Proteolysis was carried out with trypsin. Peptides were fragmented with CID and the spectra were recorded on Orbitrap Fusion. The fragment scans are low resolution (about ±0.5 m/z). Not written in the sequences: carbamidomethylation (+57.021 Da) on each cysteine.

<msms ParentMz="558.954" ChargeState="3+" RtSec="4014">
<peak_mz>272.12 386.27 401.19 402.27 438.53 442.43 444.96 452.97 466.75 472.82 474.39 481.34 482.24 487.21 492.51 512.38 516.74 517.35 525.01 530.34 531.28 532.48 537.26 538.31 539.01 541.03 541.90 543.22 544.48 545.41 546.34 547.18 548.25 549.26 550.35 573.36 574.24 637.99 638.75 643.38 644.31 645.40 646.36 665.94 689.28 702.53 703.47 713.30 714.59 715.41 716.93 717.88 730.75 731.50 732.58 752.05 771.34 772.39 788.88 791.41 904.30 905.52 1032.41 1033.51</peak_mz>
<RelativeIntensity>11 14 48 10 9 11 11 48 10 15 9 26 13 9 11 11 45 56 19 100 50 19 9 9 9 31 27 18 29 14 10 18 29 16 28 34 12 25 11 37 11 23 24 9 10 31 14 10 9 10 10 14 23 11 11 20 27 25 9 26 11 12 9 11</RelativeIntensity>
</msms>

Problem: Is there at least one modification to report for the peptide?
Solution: No modifications to list.

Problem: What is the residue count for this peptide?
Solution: Its length is 14 residues.

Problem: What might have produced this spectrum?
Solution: RWGDEFLGALEEPR, 0.99

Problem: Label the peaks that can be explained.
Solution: y4+ (530.34), y3+ (401.19), b7++ (452.97), b9++ or y9++ (516.74), y5+ (643.38), b10++ (573.36), b12++ (702.53), y7+ (771.34), b8++ (481.34), b6+ (791.41), b11++ (637.99), y7++ (386.27), y2+ (272.12), y3+ M+1 (402.27), b9+ (1032.41), y6+ (714.59)

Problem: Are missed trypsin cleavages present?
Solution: Missed sites: 1, after R1.